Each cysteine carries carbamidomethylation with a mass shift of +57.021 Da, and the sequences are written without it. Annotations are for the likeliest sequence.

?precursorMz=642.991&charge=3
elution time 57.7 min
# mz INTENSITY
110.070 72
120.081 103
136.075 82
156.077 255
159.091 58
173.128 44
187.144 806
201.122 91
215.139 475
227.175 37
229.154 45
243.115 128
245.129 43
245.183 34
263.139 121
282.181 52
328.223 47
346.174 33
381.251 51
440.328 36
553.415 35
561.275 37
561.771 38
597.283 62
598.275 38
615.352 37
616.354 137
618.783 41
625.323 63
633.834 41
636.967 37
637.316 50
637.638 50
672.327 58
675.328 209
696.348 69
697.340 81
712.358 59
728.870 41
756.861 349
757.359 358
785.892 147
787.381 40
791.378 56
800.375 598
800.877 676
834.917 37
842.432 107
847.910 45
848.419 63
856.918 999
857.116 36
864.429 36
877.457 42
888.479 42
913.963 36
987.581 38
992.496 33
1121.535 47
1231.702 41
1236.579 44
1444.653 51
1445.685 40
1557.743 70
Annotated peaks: {"156.077": "y1 +H", "864.429": "y6", "992.496": "y7 +Q", "1121.535": "y8 +E", "561.275": "y8(2+)", "618.783": "y9(2+) +D", "675.328": "y10(2+) +I", "756.861": "y11(2+) +Y", "800.375": "y12(2+) +S", "856.918": "y13(2+) +I", "215.139": "b2 +TI", "328.223": "b3 +I", "791.378": "y12-H2O(2+)", "847.910": "y13-H2O(2+)", "187.144": "a2", "637.316": "precursor-NH3(3+)", "173.128": "int IS-CO", "201.122": "int IS", "227.175": "int II", "110.070": "imm(H)", "120.081": "imm(F)", "136.075": "imm(Y)", "561.771": "y8(2+) isotope", "757.359": "y11(2+) isotope", "800.877": "y12(2+) isotope", "848.419": "y13-H2O(2+) isotope"}
Suggested sequence: TIISYIDEQFERYLH, firm, 99%
Modifications: none
Calculated monoisotopic mass: 1925.9523 Da
Explained intensity: 72%
Neutral mass: 1925.951 Da

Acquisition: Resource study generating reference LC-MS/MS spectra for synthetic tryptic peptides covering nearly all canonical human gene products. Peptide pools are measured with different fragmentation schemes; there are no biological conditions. Conditions of this sample: run type: standard. Fragmentation was done with HCD. Origin: chemical peptide synthesis.